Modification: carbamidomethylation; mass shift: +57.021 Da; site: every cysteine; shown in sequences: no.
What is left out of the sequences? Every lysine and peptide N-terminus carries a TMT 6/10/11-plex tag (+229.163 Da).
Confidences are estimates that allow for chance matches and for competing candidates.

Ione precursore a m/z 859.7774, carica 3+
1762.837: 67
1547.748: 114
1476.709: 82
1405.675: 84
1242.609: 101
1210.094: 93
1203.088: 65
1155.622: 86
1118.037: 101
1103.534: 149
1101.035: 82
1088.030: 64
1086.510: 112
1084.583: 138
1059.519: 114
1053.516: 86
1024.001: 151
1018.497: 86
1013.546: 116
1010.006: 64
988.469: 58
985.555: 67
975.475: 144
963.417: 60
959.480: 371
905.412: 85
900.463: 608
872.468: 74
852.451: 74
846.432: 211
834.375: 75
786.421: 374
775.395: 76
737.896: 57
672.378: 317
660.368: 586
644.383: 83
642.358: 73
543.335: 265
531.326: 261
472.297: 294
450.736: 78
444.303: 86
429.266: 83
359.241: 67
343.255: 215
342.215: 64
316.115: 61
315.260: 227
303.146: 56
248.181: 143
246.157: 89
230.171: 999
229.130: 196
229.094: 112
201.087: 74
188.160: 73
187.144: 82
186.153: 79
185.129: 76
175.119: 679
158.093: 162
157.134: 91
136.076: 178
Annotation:
ion	m/z
y1 +R	175.119
y2 +A	246.157
y3 +L	359.241
y5 +AT	531.326
y6 +E	660.368
y7 +D	775.395
y8 +A	846.432
y9 +E	975.475
y10 +Q	1103.534
y19++	1053.516
y20++ +E	1118.037
b1 +L	343.255
b2 +E	472.297
b3 +A	543.335
b4 +E	672.378
b5 +N	786.421
b6 +N	900.463
b7 +L	1013.546
b8 +A	1084.583
b9 +A	1155.622
b11++ +YR	737.896
b15++	959.480
b16++ +E	1024.001
b17++ +A	1059.519
y1-NH3	158.093
y2-NH3	229.130
y3-NH3	342.215
y6-H2O	642.358
y10-NH3	1086.510
y11-NH3	1242.609
y12-NH3	1405.675
y13-NH3	1476.709
y14-NH3	1547.748
b18-H2O++	1101.035
a1	315.260
a2	444.303
a4	644.383
a6	872.468
a7	985.555
int LA-CO	157.134
int LA	185.129
int EA	201.087
int NN	229.094
int EAD	316.115
immonium Y	136.076
tag ion	230.171
Candidate peptides:
1) LEAENNLAAYRQEADEATLAR - confident
Modifications: only the fixed ones; Monoisotopic mass: 2576.3033 Da; Error: +2.7 ppm; Explained intensity: 86%; Bond coverage: 19 of 20; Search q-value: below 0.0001; From protein: Glial fibrillary acidic protein (Gfap, P03995); Species: Mus musculus; Neutral mass: 2576.310 Da; Order taken from the database: Y10-R11

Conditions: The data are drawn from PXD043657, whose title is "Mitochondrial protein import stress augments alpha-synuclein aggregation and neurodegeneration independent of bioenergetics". Material from Mus musculus was analysed. The sample: material: spinal cord, Triton X-100 insoluble fraction; extract: 0.5% Triton X-100 insoluble fraction. Proteins were subjected to digestion with trypsin. MS/MS acquired on Orbitrap Fusion Lumos.